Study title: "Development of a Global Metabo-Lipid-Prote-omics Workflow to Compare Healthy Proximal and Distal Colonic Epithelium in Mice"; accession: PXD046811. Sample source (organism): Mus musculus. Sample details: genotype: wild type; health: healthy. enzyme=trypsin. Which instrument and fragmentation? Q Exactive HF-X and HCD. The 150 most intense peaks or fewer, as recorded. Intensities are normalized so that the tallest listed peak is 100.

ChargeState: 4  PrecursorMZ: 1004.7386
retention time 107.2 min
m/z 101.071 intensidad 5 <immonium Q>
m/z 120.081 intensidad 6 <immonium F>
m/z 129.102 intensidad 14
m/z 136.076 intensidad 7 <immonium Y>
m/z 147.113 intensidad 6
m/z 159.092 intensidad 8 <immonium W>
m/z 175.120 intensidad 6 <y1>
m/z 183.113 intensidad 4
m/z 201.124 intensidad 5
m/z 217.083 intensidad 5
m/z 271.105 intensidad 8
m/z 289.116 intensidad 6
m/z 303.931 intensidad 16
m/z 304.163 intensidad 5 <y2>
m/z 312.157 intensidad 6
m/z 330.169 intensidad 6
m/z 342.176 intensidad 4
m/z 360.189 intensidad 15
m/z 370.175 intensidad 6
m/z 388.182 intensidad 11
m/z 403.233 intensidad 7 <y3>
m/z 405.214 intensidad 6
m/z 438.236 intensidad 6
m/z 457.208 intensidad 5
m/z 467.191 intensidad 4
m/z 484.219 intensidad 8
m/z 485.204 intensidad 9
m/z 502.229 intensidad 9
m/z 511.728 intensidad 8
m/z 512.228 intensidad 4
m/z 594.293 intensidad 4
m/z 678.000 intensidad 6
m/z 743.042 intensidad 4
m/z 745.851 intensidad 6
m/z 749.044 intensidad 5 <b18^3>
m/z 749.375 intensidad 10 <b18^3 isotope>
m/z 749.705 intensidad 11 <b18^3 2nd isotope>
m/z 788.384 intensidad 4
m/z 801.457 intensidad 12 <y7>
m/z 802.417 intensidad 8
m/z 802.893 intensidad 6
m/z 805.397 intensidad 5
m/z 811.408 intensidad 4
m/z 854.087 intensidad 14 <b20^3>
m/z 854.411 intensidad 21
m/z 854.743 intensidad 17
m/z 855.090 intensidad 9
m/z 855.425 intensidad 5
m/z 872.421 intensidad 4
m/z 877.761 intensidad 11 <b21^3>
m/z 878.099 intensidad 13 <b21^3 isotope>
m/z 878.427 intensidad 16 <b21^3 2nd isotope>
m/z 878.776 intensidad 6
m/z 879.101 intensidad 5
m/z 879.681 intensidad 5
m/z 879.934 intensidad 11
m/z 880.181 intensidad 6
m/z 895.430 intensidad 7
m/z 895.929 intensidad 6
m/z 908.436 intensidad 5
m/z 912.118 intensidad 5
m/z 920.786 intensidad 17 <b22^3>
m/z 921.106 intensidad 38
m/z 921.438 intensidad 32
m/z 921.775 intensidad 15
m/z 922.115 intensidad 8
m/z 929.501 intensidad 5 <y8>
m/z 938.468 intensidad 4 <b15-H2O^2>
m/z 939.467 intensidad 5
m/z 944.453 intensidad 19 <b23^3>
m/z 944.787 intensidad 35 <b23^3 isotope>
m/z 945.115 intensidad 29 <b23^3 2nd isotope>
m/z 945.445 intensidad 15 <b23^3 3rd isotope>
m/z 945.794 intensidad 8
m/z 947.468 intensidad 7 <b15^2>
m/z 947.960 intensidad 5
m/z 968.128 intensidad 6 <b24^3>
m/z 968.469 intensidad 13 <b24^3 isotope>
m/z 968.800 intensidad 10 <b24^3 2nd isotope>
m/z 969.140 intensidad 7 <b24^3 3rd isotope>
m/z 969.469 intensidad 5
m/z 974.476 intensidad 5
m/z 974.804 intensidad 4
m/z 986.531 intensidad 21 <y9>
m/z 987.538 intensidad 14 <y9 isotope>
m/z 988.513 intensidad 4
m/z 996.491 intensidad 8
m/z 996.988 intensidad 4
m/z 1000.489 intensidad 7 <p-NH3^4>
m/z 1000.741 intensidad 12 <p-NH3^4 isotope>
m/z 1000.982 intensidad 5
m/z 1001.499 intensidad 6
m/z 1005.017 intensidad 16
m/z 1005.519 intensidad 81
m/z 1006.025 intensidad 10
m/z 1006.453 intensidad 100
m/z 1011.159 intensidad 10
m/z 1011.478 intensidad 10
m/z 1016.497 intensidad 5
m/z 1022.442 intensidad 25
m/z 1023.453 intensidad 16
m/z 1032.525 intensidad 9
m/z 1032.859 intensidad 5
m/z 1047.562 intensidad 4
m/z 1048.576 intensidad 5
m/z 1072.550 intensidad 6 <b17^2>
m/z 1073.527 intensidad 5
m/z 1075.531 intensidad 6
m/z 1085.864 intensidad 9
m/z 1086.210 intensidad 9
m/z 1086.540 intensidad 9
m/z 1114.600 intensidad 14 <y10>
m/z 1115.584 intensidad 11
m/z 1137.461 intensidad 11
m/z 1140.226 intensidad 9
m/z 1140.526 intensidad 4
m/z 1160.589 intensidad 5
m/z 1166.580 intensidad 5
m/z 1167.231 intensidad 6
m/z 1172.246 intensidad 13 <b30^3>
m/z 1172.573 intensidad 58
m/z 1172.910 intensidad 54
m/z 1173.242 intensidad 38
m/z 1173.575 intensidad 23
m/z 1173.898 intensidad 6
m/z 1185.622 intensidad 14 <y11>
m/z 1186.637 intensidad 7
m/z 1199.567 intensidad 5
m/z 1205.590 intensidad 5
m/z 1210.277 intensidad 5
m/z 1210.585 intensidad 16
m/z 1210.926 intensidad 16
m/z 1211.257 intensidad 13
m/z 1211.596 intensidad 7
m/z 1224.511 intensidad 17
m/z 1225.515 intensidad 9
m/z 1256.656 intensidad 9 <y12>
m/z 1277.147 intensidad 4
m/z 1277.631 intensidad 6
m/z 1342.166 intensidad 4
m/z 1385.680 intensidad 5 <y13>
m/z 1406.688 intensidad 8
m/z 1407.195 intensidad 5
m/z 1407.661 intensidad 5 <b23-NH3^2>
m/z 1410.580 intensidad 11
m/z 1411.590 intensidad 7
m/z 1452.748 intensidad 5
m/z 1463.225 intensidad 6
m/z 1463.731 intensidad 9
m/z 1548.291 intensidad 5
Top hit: RC[Carbamidomethyl]EQVQPGYFRPFLDHLTWEAEAAQGQGLEVVER (confidence 90%)
PTMs: carbamidomethylation on C2
Formula: C178H267N51O54S
Calculated mass: 4014.9435 Da
Error: -4.5 ppm
Explained intensity: 26%
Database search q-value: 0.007
Organism: Mus musculus
Precursor neutral mass: 4014.925 Da
Looks chimeric with: FKEPPAFGPMC[Carbamidomethyl]DLLWSDPSEDFGNEK [z=3] - y1 (147.113) | b3 (405.214) | y5 (594.293) | y9 (1022.442) | y11 (1224.511) | y12 (1410.580)